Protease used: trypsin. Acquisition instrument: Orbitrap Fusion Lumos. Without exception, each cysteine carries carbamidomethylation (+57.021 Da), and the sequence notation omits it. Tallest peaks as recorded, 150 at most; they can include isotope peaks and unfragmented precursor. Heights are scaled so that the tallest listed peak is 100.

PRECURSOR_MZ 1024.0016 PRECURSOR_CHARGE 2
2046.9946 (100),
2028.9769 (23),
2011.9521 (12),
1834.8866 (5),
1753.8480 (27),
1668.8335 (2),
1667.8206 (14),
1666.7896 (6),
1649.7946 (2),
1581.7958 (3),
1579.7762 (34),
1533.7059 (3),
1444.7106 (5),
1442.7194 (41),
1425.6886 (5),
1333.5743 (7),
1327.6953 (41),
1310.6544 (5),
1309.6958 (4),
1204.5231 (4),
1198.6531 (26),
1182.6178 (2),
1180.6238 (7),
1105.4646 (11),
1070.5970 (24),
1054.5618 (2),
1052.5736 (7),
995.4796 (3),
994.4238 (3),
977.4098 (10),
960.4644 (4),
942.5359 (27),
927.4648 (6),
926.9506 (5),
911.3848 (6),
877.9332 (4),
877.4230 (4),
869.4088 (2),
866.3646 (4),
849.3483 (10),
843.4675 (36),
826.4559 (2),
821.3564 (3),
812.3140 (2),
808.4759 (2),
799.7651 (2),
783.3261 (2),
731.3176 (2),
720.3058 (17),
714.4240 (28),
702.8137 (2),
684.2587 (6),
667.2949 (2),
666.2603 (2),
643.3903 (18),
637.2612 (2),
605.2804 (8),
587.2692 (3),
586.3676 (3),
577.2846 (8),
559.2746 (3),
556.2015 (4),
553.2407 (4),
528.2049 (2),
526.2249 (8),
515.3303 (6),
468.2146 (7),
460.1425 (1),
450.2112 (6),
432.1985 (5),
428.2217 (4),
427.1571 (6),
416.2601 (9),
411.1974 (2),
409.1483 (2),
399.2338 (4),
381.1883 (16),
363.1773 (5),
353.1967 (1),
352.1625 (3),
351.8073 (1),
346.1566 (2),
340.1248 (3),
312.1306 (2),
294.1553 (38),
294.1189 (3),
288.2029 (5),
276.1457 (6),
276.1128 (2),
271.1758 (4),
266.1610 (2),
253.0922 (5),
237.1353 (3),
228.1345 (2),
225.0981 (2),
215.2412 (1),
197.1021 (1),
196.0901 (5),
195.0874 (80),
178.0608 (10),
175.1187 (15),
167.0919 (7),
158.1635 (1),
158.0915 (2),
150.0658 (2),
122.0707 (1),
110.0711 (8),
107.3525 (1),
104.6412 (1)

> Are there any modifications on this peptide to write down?
No, there is none to report.

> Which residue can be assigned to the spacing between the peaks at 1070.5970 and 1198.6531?
A residue mass of 128.0586, that of glutamine (Q), matches the observed gap of 128.0561.

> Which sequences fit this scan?
GHVSSHDEQQVEAGAVQLR, probability 0.99

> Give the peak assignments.
110.0711 → H immonium
158.0915 → y1-NH3
167.0919 → a2
175.1187 → y1
195.0874 → b2
196.0901 → b2 isotope
197.1021 → int(SH-CO)
225.0981 → int(SH)
228.1345 → int(QV)
237.1353 → int(HV)
253.0922 → int(HD)
266.1610 → a3
271.1758 → y2-NH3
276.1457 → b3-H2O
288.2029 → y2
294.1189 → int(SSH-H2O)
294.1553 → b3
312.1306 → int(SSH)
340.1248 → int(SHD)
363.1773 → b4-H2O
381.1883 → b4
399.2338 → y3-NH3
411.1974 → int(HVSS)
416.2601 → y3
427.1571 → int(SSHD)
450.2112 → b5-H2O
468.2146 → b5
515.3303 → y4
553.2407 → b10 2+
577.2846 → a6
586.3676 → y5
587.2692 → b6-H2O
605.2804 → b6
643.3903 → y6
667.2949 → b12 2+
702.8137 → b13 2+
714.4240 → y7
720.3058 → b7
731.3176 → b14 2+
821.3564 → a8
843.4675 → y8
849.3483 → b8
877.4230 → y16 2+
926.9506 → y17 2+
942.5359 → y9
977.4098 → b9
995.4796 → y18 2+
1052.5736 → y10-H2O
1070.5970 → y10
1105.4646 → b10
1198.6531 → y11
1204.5231 → b11
1309.6958 → y12-H2O
1310.6544 → y12-NH3
1327.6953 → y12
1333.5743 → b12
1425.6886 → y13-NH3
1442.7194 → y13
1579.7762 → y14
1649.7946 → y15-NH3
1753.8480 → y16
1834.8866 → y17-H2O
2046.9946 → precursor

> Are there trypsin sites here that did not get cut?
The peptide contains none.

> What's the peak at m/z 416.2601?
m/z 416.2601 is identified as y3, representing the last 3 residues (QLR), charge 1+.

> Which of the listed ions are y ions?
y1, y2, y3, y4, y5, y6, y7, y8, y9, y10, y11, y12, y13, y14, y16, y17 and y18.